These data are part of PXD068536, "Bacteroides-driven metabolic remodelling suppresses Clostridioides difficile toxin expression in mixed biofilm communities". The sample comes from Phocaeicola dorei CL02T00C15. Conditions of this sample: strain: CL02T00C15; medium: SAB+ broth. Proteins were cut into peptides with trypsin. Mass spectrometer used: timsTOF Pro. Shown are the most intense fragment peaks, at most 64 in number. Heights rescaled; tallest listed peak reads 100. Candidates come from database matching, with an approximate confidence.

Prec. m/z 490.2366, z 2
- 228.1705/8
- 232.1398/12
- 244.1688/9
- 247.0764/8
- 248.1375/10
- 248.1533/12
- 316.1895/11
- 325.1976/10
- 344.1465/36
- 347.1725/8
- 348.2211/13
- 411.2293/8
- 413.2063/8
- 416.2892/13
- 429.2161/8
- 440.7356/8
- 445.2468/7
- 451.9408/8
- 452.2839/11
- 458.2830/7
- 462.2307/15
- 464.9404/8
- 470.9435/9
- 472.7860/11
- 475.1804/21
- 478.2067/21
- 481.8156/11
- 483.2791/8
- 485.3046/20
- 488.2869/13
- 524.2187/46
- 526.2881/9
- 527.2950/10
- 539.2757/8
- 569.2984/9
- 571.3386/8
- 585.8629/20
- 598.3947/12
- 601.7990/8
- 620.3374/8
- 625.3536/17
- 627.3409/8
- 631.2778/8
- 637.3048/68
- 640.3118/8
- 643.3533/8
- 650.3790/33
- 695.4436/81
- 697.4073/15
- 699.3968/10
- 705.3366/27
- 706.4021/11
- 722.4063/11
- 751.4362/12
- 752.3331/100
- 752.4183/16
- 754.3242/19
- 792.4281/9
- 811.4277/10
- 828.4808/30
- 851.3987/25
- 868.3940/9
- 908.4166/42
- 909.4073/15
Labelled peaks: 344.15 = internal DID, 524.22 = y4, 637.30 = y5, 752.33 = y6, 851.40 = y7, 908.42 = y8
Sequence: AGVDIDMMK
Certainty: near certain, 99%
Next best: none in contention
Calculated monoisotopic mass: 978.4514 Da
Precursor error: +7.4 ppm
Matched intensity: 29%
Bond coverage: 5 of 8
Protein match: 3'-5' exonuclease (CE91St7_32860, A0A076J7G2)
Neutral mass: 978.459 Da
Order not fixed by the main ion series: D6-K9